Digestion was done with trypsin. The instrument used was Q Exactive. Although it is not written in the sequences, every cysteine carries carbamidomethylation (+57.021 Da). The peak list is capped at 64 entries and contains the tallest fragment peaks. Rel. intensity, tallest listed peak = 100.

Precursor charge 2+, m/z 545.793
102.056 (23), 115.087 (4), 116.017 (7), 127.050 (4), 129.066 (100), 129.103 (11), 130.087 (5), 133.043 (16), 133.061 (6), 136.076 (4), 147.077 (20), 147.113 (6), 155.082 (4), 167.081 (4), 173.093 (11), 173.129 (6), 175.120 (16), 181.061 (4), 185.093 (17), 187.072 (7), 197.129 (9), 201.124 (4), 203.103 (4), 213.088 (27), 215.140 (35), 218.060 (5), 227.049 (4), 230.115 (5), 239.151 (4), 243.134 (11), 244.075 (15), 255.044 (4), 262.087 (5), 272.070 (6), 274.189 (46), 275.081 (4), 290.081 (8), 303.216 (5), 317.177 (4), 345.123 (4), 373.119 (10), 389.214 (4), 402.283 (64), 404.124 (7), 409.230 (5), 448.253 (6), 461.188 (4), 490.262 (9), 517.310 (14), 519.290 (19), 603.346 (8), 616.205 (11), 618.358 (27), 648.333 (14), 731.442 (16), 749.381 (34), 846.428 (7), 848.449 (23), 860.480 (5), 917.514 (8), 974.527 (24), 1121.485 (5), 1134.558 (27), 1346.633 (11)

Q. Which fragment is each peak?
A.
m/z 102.056: a1
m/z 175.120: y1
m/z 215.140: a2
m/z 243.134: b2
m/z 448.253: y4
m/z 519.290: y5
m/z 648.333: y6
m/z 749.381: y7
m/z 848.449: y8

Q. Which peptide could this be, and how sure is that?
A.
1) EIVTEATATR (near certain, 99%)
Looks chimeric with: ECPDCGGELTDVRK, charge 3, m/z 545.91; its peaks: y1 147.113, b2 290.081, y2 303.216, y3 402.283, y4 517.310, y5 618.358, y6 731.442, y7 860.480, y8 917.514, y9 974.527, y10 1134.558, y12 1346.633